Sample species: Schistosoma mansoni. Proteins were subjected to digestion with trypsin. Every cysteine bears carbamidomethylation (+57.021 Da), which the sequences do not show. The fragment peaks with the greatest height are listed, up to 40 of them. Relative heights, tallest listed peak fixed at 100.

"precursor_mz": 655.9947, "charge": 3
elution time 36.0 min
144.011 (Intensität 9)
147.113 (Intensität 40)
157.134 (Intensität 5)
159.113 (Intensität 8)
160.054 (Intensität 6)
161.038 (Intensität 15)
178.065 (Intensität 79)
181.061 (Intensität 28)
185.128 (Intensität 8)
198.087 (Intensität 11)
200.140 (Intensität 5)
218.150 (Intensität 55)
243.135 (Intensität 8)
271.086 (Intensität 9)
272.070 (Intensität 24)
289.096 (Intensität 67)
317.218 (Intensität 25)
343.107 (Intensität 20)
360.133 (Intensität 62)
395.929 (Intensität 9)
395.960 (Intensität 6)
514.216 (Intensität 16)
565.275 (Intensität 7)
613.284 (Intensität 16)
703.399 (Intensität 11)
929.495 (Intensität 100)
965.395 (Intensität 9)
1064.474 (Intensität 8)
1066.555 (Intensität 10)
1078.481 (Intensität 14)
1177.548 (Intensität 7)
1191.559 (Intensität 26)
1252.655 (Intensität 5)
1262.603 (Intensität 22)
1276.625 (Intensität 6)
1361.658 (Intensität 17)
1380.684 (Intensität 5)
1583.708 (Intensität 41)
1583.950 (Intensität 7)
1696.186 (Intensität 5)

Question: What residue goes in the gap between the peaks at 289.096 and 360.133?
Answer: The residue mass of alanine (A) is 71.037, which matches the gap of 71.037.

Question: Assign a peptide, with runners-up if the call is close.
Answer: CQALLEANHPESEAVVAK, probability 0.99

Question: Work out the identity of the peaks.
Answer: 147.113: y1, 157.134: AL-CO internal, 159.113: y3^2, 185.128: AL internal, 200.140: y2-H2O, 218.150: y2, 243.135: LE internal, 271.086: b2-H2O, 272.070: b2-NH3, 289.096: b2, 317.218: y3, 343.107: b3-NH3, 360.133: b3, 514.216: PESEA internal, 613.284: PESEAV internal, 703.399: y7, 929.495: y9, 1066.555: y10, 1380.684: y13

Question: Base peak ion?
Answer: The ion at m/z 929.495 is y9, corresponding to the last 9 residues (PESEAVVAK), charge 1+.

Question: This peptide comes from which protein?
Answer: Spectrin beta chain (A0A3Q0KNV9), residues 1665 to 1682.